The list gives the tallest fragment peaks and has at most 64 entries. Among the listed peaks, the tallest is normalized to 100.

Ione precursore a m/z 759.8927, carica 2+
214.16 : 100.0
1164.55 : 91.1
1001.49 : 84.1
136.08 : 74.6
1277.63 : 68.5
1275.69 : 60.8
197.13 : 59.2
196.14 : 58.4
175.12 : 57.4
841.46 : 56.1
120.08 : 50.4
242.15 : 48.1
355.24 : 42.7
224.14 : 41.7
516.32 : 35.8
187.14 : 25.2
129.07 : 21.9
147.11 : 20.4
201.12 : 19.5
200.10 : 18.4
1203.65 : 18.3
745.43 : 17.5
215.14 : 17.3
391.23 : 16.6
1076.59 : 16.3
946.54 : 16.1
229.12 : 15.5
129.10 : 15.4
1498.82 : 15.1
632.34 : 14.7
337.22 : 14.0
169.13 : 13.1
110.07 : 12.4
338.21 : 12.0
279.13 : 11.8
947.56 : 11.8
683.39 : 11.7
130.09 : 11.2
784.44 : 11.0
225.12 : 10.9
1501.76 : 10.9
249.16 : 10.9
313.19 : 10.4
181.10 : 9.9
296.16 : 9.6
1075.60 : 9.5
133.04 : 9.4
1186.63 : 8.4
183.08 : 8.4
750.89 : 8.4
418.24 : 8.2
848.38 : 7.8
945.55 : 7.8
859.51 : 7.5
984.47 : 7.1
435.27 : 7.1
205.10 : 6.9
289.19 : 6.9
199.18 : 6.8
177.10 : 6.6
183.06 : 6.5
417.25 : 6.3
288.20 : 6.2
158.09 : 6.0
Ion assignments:
mz,ion
120.08,Imm-F
133.04,Imm-C(cam)
136.08,Imm-Y
158.09,y1-NH3
175.12,y1
214.16,a2
224.14,b2-H2O
225.12,b2-NH3
242.15,b2
288.20,y2
337.22,b3-H2O
338.21,b3-NH3
355.24,b3
418.24,y3-NH3
435.27,y3
683.39,y5
750.89,prec-H2O++
784.44,y6
841.46,y7
984.47,y8-NH3
1001.49,y8
1164.55,y9
1277.63,y10
Top candidate: QLLYC(cam)GTTFFLR
P(correct): 99%
PTMs: carbamidomethylation on C5 | Elemental formula: C71H107N17O18S | Backbone bonds with an ion: 9 of 11 | Observed mass: 1517.771 Da

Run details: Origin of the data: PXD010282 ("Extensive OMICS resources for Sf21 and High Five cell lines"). The study covers Spodoptera frugiperda and Trichoplusia ni. The sample: strain: Sf21; material: cells; extract: tryptic peptides, high pH reversed-phase prefractionated; method: MaxQuant Andromeda peak list, HCD FTMS. Proteolysis: trypsin. These are deconvoluted peaks, so an ion of higher charge, the precursor included, can appear at its 1+ m/z.